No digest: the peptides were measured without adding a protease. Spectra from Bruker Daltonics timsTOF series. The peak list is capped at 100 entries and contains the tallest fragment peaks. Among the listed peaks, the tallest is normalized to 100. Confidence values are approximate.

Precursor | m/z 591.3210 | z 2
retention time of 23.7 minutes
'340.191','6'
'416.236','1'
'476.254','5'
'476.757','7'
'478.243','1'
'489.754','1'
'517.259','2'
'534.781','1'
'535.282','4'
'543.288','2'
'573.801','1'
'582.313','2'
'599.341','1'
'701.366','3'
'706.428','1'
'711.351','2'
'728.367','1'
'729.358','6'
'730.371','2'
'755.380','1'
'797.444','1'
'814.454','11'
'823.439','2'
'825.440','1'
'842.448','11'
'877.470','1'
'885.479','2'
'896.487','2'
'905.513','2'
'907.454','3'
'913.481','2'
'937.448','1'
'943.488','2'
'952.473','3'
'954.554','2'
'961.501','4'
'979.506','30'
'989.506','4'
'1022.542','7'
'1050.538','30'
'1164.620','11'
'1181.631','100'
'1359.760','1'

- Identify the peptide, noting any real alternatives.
    EREKWIHAL | 0.99

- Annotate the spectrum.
  340.191 → y3
896.487 → y7
543.288 → b4
729.358 → b5
842.448 → b6
979.506 → b7
1050.538 → b8
711.351 → b5-18
825.440 → b6-17
961.501 → b7-18
517.259 → b8-17(2+)
701.366 → a5
814.454 → a6
1022.542 → a8
582.313 → precursor-18(2+)
1181.631 → precursor
730.371 → b5 M+1